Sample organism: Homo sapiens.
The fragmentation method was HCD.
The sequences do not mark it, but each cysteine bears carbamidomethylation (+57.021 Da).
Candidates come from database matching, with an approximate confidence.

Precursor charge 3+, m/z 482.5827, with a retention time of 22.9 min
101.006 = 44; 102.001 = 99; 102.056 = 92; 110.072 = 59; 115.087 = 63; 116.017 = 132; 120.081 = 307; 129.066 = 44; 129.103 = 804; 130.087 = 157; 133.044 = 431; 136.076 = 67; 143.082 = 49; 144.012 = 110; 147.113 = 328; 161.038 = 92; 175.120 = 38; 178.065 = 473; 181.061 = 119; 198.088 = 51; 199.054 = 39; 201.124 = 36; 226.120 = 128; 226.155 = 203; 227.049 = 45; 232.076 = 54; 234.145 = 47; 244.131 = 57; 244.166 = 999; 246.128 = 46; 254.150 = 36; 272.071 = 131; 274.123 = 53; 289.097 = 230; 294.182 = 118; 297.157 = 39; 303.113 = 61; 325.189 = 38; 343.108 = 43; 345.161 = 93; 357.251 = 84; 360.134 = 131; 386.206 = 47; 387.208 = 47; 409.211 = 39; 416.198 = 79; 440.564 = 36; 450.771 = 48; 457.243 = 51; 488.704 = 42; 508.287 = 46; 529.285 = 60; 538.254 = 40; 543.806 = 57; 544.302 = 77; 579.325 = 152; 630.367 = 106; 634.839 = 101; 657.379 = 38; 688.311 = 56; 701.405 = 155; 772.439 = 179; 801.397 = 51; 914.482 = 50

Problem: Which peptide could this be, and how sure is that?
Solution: CQAADKAACLLPK
Confidence: 0.99

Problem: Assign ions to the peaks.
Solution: AA-CO internal at 115.087, y1-H2O at 129.103, y1-NH3 at 130.087, a1 at 133.044, AA internal at 143.082, y1 at 147.113, y2-H2O at 226.155, AC internal at 232.076, DK internal at 244.131, y2 at 244.166, CL-CO internal at 246.128, b2-NH3 at 272.071, CL internal at 274.123, b2 at 289.097, AAC internal at 303.113, b3-NH3 at 343.108, ACL internal at 345.161, y3 at 357.251, b3 at 360.134, AADK internal at 386.206, CLL internal at 387.208, AACL internal at 416.198, y8++ at 450.771, b9++ at 488.704, y9++ at 508.287, y10++ at 543.806, y11++ at 579.325, y5 at 630.367, y12-NH3++ at 634.839, y6 at 701.405, y7 at 772.439

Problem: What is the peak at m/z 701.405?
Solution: Peak m/z 701.405 -> y6: the last 6 residues (ACLLPK), charge 1+.

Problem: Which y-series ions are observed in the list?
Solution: y1, y2, y3, y5, y6, y7, y8, y9, y10 and y11.

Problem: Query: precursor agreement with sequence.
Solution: m/z calculated: 482.5795. Resulting error: +6.6 ppm.